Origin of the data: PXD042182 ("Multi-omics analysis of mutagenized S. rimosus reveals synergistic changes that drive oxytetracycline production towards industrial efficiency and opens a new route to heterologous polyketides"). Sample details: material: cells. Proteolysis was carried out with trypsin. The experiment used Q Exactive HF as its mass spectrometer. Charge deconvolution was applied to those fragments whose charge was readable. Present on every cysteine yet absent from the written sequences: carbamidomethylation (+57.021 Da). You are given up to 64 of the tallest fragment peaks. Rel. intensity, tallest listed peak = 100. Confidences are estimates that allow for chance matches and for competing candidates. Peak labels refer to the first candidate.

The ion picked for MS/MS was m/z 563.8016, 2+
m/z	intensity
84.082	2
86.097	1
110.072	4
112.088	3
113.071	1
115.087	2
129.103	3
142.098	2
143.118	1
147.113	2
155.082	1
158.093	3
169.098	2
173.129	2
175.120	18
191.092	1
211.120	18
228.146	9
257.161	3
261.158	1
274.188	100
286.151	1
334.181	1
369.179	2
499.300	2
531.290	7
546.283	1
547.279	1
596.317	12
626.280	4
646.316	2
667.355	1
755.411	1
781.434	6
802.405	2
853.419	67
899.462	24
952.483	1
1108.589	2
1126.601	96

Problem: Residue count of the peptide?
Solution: Length: 11 residues.

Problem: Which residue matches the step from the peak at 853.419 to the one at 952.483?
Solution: Gap 99.064: valine (V), residue mass 99.068.

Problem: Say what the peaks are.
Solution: 274.19 [y2] | 1126.60 [parent] | 853.42 [b9] | 899.46 [y9] | 211.12 [b2-17] | 175.12 [y1] | 596.32 [b6] | 228.15 [b2] | 531.29 [y5] | 158.09 [y1-17] | 257.16 [y2-17] | 112.09 [imm R-17] | 369.18 [int(PGVD)] | 646.32 [y6] | 802.41 [y8] | 952.48 [b10] | 155.08 [int(PG)] | 667.36 [b7] | 334.18 [b7^2]

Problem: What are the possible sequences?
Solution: ARPGVDAADVR, very high, 99%

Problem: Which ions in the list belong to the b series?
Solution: b2, b6, b7, b9 and b10.

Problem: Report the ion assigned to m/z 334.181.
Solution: The peak at m/z 334.181 is b7^2: the first 7 residues (ARPGVDA), charge 2+.